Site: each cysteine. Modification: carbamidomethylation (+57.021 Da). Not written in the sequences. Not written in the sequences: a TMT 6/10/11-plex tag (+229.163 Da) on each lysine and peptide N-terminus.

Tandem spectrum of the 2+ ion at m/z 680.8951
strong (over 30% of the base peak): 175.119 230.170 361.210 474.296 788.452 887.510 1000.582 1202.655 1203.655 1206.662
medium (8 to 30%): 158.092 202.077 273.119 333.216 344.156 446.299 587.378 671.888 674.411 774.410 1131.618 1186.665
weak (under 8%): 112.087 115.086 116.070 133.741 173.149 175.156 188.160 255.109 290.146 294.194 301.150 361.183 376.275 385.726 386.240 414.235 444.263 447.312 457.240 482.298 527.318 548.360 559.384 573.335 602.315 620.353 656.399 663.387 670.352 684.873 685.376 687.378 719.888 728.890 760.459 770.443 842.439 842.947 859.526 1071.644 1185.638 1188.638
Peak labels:
| m/z | ion |
|---|---|
| 175.119 | y(1) |
| 290.146 | y(2) |
| 361.183 | y(3) |
| 573.335 | y(5) |
| 687.378 | y(6) |
| 774.410 | y(7) |
| 1000.582 | y(9) |
| 361.210 | b(1) |
| 474.296 | b(2) |
| 587.378 | b(3) |
| 674.411 | b(4) |
| 788.452 | b(5) |
| 1071.644 | b(8) |
| 1186.665 | b(9) |
| 158.092 | y(1)-NH3 |
| 273.119 | y(2)-NH3 |
| 344.156 | y(3)-NH3 |
| 457.240 | y(4)-NH3 |
| 670.352 | y(6)-NH3 |
| 656.399 | b(4)-H2O |
| 770.443 | b(5)-H2O |
| 333.216 | a(1) |
| 446.299 | a(2) |
| 559.384 | a(3) |
| 760.459 | a(5) |
| 671.888 | precursor-H2O^2 |
| 301.150 | int SNV |
| 414.235 | int ISNV |
| 112.087 | imm. R-NH3 |
| 230.170 | tag ion |
Candidate: MIISNVIADR 0.99
Matched intensity: 62%

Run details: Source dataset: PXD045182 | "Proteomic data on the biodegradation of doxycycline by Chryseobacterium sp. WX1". The sample originates from Chryseobacterium sp. P567. The sample: strain: WX1; material: cells; time: 24 h; medium: doxycycline degradation medium. The proteins underwent trypsin digestion. Tandem mass spectra were obtained on Orbitrap Exploris 480 by means of HCD fragmentation.